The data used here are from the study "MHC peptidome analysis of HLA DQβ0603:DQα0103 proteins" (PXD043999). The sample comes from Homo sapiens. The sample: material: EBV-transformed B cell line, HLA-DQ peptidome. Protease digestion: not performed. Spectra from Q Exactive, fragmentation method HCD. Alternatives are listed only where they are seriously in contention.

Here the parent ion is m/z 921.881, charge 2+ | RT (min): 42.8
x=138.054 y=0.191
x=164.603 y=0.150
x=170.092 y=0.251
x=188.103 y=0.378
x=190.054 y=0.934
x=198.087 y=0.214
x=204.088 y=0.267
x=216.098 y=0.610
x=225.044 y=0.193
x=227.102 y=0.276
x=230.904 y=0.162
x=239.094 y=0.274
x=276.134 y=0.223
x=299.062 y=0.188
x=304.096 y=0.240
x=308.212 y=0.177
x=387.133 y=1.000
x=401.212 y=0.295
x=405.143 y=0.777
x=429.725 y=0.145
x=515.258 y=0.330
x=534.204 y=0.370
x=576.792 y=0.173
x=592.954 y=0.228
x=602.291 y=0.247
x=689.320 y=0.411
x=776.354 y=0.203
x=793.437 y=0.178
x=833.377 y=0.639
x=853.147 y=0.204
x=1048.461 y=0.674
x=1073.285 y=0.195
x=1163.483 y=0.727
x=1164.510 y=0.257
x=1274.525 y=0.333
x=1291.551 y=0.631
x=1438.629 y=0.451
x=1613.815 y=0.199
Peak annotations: [(401.21, "y3 +REP"), (515.26, "y4 +N"), (602.29, "y5 +S"), (689.32, "y6 +S"), (776.35, "y7 +S"), (833.38, "y8 +G"), (1048.46, "y10 +QS"), (1163.48, "y11 +D"), (1291.55, "y12 +Q"), (1438.63, "y13 +F"), (190.05, "b1 +(+42.01)-M(+15.99)"), (304.10, "b2 +N"), (405.14, "b3 +T"), (227.10, "y2-H2O"), (1274.53, "y12-NH3"), (387.13, "b3-H2O"), (534.20, "b4-H2O"), (188.10, "internal-NT-CO"), (198.09, "internal-NT-H2O"), (216.10, "internal-NT"), (276.13, "internal-FQ")]
Likeliest peptide: (+42.01)-M(+15.99)NTFQDQSGSSSNREP
Match probability: 99%
Matched intensity: 74%
Backbone bonds with an ion: 12 of 15
Taxon: Homo sapiens
Order not shown by the fragments: Q7-S8, R14-P16